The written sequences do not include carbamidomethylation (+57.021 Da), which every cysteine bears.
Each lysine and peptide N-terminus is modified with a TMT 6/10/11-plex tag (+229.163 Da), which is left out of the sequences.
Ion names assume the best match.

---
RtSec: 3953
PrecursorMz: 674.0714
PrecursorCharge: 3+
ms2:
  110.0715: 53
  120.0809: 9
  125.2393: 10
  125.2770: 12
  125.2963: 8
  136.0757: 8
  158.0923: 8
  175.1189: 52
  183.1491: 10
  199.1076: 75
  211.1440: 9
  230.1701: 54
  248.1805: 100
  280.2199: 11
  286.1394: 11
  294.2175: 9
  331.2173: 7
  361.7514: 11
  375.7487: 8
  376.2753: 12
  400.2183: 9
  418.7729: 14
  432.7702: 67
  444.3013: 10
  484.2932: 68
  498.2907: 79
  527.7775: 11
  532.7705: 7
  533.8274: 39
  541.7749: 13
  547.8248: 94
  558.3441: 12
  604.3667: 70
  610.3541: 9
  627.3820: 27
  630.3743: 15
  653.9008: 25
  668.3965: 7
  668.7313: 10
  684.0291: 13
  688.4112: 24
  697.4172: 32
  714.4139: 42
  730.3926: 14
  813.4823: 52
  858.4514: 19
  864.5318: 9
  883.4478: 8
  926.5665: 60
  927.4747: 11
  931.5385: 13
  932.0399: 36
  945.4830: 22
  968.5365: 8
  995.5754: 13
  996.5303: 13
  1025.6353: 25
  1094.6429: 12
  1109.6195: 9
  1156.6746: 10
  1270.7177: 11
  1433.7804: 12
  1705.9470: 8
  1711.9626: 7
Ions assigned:
imm Y 136.0757
y1-NH3 158.0923
y1 175.1189
int PI-CO 183.1491
int PI 211.1440
whole tag 230.1701
b1++ 294.2175
b2++ 375.7487
y3-NH3 400.2183
b3++ 432.7702
b4++ 498.2907
b5++ 547.8248
b6++ 604.3667
y5-NH3 610.3541
y5 627.3820
b7++ 653.9008
prec-NH3+++ 668.3965
prec-NH3+++ isotope 668.7313
b8-H2O++ 688.4112
b8++ 697.4172
y6 714.4139
y7 813.4823
b3 864.5318
y8 926.5665
b4 995.5754
y9 1025.6353
b5 1094.6429
y10 1156.6746
y11 1270.7177
y12 1433.7804
Peptide call: KYNMVIVSPILER (confident)
Mods: only the fixed ones | Elemental formula: C87[13C]8H160N20[15N]2O23S | Calculated mass: 2019.1956 Da | Precursor mass error: -1.6 ppm | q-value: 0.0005 | Protein's organism: Gadus morhua

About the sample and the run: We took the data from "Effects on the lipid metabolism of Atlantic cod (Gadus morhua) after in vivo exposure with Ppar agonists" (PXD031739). Organism of origin: Gadus morhua. The sample: material: liver. The digest was prepared with trypsin. Run on Q Exactive, fragmented with HCD.